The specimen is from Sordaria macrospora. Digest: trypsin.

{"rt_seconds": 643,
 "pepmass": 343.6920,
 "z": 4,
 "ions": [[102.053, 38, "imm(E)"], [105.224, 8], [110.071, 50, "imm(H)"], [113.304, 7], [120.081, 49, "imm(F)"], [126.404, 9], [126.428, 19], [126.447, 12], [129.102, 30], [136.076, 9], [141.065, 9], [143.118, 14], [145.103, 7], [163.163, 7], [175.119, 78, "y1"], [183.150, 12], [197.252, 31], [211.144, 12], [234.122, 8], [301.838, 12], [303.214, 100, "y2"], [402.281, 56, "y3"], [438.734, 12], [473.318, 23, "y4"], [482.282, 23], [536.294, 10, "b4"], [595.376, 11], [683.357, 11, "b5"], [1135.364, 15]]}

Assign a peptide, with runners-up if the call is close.
HRELFSEAVKR (99%)